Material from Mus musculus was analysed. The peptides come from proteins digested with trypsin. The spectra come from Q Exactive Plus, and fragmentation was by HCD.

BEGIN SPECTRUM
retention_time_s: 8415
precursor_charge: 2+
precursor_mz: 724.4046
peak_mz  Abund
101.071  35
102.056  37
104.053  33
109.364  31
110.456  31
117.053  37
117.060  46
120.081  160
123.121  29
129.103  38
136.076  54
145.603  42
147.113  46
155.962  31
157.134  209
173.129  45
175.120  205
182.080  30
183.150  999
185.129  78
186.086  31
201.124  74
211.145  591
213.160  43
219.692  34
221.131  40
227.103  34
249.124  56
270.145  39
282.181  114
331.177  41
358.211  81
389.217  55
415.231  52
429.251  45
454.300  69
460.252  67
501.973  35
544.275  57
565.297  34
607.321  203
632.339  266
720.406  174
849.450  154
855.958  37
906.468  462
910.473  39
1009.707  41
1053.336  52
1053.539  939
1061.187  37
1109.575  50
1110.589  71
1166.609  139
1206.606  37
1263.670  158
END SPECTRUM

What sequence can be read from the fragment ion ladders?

Precursor (2+) at m/z 724.4046: neutral mass 1446.795 Da.

Beginning at water plus a proton (19.018), read the y ions from the C-terminus:
y1 175.120: +156.102 = R
y3 389.217: +214.097 = possibly D + V
y4 460.252: +71.035 = A
y5 607.321: +147.069 = F
y6 720.406: +113.085 = L/I
y7 849.450: +129.044 = E
y8 906.468: +57.018 = G
y9 1053.539: +147.071 = F
y10 1166.609: +113.070 = L/I
y11 1263.670: +97.061 = P
What is left from the last y ion to MH+: 184.13 = possibly A + L/I

Reading from the N-terminal end, the b series starts at a proton (1.007):
b2 185.129: +184.122 = possibly A + L/I
b3 282.181: +97.052 = P

What the steps support is (184.122 Da)PLFGELFA(214.097 Da)R; they leave the rest open. Read L as L or I.

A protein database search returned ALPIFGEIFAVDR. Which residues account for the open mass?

The gap of 184.122 is AL, calculated 184.121.
The gap of 214.097 is VD, calculated 214.095.
Whole peptide: calculated 1446.787 Da, measured 1446.795.

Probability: 99%
Fragment matches: imm E at 102.056; imm F at 120.081; a(2)+ at 157.134; y(1)+ at 175.120; internal-LP-CO at 183.150; b(2)+ at 185.129; internal-LP at 211.145; b(3)+ at 282.181; internal-PIF at 358.211; y(3)+ at 389.217; internal-PIFG at 415.231; y(4)+ at 460.252; internal-PIFGE at 544.275; y(5)+ at 607.321; y(11)++ at 632.339; y(6)+ at 720.406; y(7)+ at 849.450; y(8)+ at 906.468; y(9)+ at 1053.539; y(10)+ at 1166.609; y(11)+ at 1263.670